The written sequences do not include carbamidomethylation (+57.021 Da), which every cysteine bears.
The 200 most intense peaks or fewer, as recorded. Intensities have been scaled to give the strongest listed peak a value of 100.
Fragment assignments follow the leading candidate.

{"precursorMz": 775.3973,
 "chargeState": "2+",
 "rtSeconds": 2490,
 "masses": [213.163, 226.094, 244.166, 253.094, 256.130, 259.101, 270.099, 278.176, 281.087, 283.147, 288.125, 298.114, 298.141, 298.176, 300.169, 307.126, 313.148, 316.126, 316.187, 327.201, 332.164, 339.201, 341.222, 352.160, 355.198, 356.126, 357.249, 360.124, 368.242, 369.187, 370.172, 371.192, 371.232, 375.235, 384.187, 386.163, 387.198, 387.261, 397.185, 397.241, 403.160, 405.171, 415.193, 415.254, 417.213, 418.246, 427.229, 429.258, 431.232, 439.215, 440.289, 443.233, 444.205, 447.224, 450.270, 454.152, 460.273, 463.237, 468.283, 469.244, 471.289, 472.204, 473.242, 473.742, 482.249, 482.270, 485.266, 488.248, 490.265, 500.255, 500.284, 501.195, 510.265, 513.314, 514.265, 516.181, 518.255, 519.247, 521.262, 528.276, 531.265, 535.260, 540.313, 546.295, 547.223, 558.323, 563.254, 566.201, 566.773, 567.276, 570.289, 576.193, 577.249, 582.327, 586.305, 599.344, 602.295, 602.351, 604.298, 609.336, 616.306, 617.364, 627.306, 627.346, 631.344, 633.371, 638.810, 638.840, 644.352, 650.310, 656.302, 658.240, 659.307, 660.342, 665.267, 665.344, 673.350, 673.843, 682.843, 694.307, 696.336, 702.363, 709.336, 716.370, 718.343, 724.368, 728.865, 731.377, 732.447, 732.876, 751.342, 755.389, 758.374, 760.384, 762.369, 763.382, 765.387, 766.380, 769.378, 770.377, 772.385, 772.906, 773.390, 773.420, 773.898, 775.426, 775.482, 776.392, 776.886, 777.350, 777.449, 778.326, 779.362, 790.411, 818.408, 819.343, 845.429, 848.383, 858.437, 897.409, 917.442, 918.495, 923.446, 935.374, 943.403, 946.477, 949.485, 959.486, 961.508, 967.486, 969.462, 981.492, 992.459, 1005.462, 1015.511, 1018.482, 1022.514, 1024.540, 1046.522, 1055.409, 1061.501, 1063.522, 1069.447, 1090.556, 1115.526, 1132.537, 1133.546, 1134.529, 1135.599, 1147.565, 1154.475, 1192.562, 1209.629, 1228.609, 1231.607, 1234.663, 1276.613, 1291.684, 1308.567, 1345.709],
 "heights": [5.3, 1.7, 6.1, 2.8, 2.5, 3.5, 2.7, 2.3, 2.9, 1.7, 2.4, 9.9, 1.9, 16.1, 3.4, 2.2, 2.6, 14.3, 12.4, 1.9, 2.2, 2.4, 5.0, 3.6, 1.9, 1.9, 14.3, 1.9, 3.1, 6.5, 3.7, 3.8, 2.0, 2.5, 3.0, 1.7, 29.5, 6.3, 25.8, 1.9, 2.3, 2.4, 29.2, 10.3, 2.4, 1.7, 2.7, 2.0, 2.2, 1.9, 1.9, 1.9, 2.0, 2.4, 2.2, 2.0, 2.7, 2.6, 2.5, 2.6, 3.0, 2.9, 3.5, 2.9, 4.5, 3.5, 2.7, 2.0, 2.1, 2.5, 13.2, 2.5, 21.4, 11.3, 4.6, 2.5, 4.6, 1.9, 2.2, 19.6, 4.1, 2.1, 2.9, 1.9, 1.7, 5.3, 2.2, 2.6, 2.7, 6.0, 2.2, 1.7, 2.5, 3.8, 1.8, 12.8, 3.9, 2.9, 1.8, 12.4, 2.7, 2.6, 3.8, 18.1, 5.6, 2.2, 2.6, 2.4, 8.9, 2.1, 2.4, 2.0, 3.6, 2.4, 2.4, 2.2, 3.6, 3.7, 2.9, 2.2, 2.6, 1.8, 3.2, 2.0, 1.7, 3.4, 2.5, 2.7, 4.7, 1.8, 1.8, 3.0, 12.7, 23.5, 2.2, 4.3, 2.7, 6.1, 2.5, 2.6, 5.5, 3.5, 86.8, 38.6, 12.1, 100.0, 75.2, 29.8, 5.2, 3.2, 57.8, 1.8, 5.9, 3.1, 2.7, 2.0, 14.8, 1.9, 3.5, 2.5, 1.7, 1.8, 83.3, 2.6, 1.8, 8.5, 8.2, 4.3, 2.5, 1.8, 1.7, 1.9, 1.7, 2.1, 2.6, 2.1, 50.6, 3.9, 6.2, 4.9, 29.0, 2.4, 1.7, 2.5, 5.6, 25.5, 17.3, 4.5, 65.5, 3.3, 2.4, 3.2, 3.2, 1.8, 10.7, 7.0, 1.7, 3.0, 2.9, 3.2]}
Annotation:
357.249  y3 +PLK
471.289  y4 +N
558.323  y5 +S
673.350  y6 +D
760.384  y7 +S
923.446  y8 +Y
1022.514  y9 +V
1135.599  y10 +L
1234.663  y11 +V
1291.684  y12 +G
259.101  b4
316.126  b5 +G
415.193  b6 +V
528.276  b7 +L
627.346  b8 +V
790.411  b9 +Y
992.459  b11 +SD
540.313  y5-H2O
298.114  b5-H2O
397.185  b6-H2O
510.265  b7-H2O
609.336  b8-H2O
387.198  a6
500.284  a7
327.201  int GGVL
Putative peptide: SGGGGVLVYSDSNPLK
Confidence: high
Close rivals: none
Modified residues: none | Elemental formula: C67H108N18O24 | Error: +1.1 ppm | Bonds covered: 10 of 15 | Cleavage: one end was not made by the enzyme | Residues whose order the peaks leave open: S1-G4, P14-K16

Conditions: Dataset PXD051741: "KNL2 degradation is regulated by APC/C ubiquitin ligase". The sample material stems from Arabidopsis thaliana. Recorded for this sample: extract: IgG bead affinity purification, in-gel tryptic digest. Proteolytic enzyme: trypsin. Spectra from maXis.